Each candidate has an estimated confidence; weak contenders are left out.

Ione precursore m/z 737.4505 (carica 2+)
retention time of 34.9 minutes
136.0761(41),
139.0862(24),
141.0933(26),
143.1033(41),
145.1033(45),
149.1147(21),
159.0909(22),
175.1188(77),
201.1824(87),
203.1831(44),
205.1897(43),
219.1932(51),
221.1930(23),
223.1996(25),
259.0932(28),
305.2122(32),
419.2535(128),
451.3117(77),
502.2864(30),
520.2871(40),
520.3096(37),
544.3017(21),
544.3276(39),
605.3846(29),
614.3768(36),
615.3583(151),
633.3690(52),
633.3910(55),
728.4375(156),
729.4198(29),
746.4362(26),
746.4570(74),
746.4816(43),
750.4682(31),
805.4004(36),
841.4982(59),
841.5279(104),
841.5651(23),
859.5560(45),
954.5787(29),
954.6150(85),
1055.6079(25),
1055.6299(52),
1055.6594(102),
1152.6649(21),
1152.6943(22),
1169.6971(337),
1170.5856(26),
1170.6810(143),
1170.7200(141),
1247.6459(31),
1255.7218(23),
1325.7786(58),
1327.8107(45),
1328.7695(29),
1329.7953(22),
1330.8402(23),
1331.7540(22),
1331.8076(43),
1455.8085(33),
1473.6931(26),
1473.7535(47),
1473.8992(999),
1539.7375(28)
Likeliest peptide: [+304.2054]-NTLLIAGLQAR 0.99
Modified residues: an iTRAQ 8-plex tag on the N-terminus | Elemental formula: C58[13C]7H116N19[15N]O18 | Monoisotopic mass: 1472.8982 Da | Share of listed intensity explained: 25% | Cleavages seen: 7 of 10 | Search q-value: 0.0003 | Protein match: Dolichyl-diphosphooligosaccharide--protein glycosyltransferase 48 kDa subunit (DDOST, A0ABI7ZZP4) | Taxon: Felis catus | Measured neutral mass: 1472.886 Da | Residues whose order the peaks leave open: G7-A10
Marked peaks: y7 at 728.4375, y6 at 615.3583, b1 at 419.2535, y8 at 841.5279, y10 at 1055.6594, y9 at 954.6150, y1 at 175.1188, b3 at 633.3910, b5 at 859.5560, b4 at 746.4816, y5 at 544.3276, b2 at 520.3096, cleaved tag at 305.2122, b2-H2O at 502.2864, a3 at 605.3846

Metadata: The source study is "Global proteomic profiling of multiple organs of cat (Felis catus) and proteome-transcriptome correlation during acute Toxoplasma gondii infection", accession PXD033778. Species: Felis catus. The sample: time: 7 days post-infection. Digest: trypsin. Run on TripleTOF 5600.